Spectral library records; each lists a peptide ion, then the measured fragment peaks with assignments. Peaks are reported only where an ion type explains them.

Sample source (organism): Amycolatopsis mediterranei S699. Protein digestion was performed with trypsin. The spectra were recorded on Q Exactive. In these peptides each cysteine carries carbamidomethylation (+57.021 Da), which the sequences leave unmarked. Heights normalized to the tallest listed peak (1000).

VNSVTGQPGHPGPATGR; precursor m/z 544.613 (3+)
159.076   99 int(TG)
169.097   183 int(PA)
173.128   102 int(VT-CO)
175.119   195 y1
197.091   163 b2-NH3
201.123   81 int(VT)
214.118   351 b2
232.139   97 y2
283.139   286 b3-H2O
287.134   103 int(TGQ)
292.141   197 int(PGH)
301.150   211 b3
328.180   110 y7(2+)
473.746   367 y10(2+)
474.246   420 y10(2+) iso1
616.812   147 y13(2+)
655.351   1000 y7
946.484   360 y10
Conf.: 99%